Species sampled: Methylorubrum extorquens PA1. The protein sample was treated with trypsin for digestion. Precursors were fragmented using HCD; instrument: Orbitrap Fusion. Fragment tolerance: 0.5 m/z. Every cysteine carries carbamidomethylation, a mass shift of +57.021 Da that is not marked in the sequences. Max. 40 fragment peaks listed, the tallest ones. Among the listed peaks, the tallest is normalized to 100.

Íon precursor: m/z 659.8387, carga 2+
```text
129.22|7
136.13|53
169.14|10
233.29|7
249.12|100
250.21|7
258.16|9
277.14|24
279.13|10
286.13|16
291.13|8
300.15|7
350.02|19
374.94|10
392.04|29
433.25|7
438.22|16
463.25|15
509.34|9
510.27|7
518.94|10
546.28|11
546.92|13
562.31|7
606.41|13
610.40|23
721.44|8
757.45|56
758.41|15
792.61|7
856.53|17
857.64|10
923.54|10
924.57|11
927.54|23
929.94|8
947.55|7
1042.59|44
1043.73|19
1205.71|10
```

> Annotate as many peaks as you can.
291.13 = y3 +GSK, 438.22 = y4 +F, 509.34 = y5 +A, 610.40 = y6 +T, 757.45 = y7 +F, 856.53 = y8 +V, 927.54 = y9 +A, 1042.59 = y10 +D, 1205.71 = y11 +Y, 277.14 = b2 +IY, 463.25 = b4 +DA, 562.31 = b5 +V, 129.22 = y1-H2O, 792.61 = b7-H2O, 249.12 = a2, 136.13 = Y immonium, 758.41 = y7 isotope, 857.64 = y8 isotope, 1043.73 = y10 isotope

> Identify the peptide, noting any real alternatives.
IYDAVFTAFGSK (confident)

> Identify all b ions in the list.
b2, b4 and b5.

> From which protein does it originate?
Uncharacterized protein (KEC54_03890, A0AAX3WIY2), residues 136 to 147 (other genes whose proteins hold it: 2).

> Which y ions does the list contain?
y3, y4, y5, y6, y7, y8, y9, y10 and y11.